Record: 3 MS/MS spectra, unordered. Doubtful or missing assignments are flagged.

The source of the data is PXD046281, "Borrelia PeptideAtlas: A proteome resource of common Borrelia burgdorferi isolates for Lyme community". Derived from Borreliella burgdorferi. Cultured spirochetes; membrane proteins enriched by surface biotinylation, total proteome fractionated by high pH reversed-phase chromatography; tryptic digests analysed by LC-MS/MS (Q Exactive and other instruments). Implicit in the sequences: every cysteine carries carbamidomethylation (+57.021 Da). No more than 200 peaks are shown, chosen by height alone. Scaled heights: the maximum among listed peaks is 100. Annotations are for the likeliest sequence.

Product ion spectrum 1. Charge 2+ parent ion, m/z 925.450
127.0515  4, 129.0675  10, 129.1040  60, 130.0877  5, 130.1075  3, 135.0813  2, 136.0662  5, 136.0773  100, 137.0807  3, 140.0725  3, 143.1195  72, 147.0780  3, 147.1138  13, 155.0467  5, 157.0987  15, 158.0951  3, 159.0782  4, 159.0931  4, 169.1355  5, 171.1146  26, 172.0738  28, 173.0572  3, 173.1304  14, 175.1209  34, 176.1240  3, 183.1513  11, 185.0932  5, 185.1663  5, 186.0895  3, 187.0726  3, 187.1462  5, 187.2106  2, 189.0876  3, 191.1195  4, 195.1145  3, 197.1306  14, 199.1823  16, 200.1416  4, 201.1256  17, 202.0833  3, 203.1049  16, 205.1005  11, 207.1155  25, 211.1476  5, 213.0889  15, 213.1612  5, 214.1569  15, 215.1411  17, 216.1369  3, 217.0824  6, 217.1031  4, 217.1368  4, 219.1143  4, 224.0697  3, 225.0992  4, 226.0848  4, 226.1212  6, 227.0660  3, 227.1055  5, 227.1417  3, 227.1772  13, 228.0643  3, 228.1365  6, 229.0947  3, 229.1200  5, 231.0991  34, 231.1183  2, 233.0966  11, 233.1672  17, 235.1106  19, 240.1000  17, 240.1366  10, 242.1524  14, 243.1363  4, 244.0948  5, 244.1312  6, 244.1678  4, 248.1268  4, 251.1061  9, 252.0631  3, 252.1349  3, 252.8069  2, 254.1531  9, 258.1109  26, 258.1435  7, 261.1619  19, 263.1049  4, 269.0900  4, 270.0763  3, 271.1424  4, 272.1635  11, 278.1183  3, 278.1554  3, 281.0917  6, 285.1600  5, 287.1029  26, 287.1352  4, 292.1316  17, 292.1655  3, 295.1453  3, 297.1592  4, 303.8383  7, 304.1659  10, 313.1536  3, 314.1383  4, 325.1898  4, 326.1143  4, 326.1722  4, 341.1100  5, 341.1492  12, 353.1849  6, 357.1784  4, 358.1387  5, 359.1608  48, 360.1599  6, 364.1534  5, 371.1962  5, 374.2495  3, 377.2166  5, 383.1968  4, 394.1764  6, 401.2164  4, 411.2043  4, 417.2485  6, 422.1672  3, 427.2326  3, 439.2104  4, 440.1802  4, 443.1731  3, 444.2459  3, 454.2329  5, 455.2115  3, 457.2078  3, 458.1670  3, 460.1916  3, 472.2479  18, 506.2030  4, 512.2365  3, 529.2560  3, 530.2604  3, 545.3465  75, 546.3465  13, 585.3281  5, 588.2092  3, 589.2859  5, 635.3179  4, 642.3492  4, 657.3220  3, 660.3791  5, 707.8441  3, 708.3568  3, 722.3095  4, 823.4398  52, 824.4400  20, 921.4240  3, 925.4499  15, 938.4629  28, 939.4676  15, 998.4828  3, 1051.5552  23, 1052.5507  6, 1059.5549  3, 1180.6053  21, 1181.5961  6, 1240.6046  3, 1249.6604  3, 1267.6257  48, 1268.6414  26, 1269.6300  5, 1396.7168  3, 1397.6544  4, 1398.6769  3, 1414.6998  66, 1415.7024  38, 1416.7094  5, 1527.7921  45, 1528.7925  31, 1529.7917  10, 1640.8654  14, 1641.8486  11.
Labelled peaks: 175.12: y1; 304.17: y2; 417.25: y3; 545.35: y4; 660.38: y5; 823.44: y6; 938.46: y7; 1051.56: y8; 1180.61: y9; 242.15: b2; 158.10: y1-NH3; 287.14: y2-NH3; 214.16: a2; 374.25: IIF internal; 136.08: immonium Y; 137.08: immonium Y 13C; 176.12: y1 13C; 546.35: y4 13C; 824.44: y6 13C; 939.47: y7 13C; 1052.55: y8 13C; 1181.60: y9 13C
Match: QIIFS[Phospho]EIDYDKIER selected as M+1 (95%)
Theoretical neutral mass: 1847.8706 Da; Observed mass: 1848.885 Da (M+1 peak); Residues whose order the peaks leave open: Q1-I2, I3-S5

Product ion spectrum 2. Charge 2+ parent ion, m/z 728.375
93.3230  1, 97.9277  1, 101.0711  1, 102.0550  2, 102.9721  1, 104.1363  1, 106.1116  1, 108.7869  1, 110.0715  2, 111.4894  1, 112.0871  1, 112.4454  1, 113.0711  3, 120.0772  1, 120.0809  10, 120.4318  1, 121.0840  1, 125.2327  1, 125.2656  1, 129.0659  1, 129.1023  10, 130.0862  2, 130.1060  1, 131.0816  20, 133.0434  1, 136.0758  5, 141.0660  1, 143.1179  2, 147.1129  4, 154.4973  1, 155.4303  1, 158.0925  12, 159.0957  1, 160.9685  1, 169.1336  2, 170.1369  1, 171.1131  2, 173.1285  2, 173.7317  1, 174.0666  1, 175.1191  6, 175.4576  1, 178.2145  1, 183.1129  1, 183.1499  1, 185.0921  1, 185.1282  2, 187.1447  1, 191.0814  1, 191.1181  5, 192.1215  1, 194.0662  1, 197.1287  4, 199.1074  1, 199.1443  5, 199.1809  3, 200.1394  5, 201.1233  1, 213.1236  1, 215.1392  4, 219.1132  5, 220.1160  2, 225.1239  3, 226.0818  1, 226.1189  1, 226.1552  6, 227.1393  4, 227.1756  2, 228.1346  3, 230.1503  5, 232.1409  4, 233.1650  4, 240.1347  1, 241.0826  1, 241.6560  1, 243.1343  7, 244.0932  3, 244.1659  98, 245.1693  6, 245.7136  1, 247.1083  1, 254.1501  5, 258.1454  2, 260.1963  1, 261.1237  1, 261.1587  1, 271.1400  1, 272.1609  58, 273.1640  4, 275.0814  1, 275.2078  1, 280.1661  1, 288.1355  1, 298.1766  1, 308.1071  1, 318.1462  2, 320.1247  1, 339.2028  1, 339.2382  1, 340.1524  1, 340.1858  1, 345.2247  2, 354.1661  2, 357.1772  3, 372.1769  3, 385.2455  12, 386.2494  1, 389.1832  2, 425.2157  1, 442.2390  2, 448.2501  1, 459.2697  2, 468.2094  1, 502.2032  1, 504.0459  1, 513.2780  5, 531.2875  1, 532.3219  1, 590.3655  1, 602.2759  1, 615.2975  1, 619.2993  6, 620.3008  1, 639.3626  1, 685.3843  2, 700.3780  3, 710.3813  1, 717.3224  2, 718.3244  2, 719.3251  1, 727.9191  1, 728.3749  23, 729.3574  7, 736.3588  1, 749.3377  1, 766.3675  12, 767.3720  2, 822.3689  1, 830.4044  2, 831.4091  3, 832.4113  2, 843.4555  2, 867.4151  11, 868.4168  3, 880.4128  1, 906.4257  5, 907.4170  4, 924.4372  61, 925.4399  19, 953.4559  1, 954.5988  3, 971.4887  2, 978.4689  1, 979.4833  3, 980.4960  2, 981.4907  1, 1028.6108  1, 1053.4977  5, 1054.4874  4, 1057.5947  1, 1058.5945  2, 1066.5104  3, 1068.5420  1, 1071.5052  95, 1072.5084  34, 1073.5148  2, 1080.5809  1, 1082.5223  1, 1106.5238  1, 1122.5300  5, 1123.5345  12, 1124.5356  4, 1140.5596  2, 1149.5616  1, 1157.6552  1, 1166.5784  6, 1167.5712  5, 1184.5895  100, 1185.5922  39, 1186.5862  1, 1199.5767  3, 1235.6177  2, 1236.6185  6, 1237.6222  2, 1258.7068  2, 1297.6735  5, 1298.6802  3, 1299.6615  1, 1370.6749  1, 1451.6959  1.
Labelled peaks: nothing assigned
Match: none found
Observed mass: 1454.735 Da

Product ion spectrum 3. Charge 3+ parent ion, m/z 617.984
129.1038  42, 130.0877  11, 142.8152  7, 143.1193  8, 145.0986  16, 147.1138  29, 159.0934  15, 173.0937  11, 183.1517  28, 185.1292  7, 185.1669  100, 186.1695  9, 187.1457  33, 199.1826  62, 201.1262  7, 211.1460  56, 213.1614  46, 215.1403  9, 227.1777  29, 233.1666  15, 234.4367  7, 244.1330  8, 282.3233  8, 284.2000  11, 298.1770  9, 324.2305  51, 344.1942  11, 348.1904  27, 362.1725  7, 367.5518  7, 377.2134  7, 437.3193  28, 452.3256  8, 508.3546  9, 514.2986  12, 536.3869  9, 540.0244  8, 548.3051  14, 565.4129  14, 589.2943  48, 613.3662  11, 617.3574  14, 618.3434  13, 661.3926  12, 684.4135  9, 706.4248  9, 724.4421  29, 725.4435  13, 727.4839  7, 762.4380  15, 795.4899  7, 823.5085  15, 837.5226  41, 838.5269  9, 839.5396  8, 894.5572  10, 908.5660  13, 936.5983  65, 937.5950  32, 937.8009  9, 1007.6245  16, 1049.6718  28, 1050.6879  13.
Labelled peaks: nothing assigned
Match: unidentified
Observed mass: 1850.930 Da